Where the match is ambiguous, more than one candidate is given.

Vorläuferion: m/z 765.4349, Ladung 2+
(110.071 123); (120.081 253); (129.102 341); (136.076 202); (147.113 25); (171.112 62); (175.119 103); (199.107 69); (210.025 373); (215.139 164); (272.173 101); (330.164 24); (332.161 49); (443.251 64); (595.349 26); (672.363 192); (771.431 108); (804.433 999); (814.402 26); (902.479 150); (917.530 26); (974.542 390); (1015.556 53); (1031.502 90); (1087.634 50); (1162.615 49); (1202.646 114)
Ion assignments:
136.08  imm. Y
171.11  int(LG)
175.12  y1
215.14  b2
330.16  int(TLD)
443.25  b4
595.35  b6-H2O
804.43  y7
917.53  y8
974.54  y9
1087.63  y10
1202.65  y11
Interpretation: LTLDLGLPGYAQLR - 0.99
Mods: none; Formula: C70H116N18O20; Explained intensity: 53%; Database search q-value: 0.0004; Protein match: DUF2868 domain-containing protein (PP_5133, Q88CP7); Residues: 293-306; Species: Pseudomonas putida; Neutral mass: 1528.855 Da; Order taken from the database: L1-T2, P8-L13

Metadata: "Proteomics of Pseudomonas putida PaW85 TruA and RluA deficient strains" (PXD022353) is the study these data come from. Derived from Pseudomonas putida KT2440. Sample details: strain: PaW85 (KT2440 isogenic); material: whole cells; genotype: wild type; medium: M9 glucose + casamino acids; time: mid-log phase. Enzymatic digestion was performed using trypsin. Run on LTQ Orbitrap XL.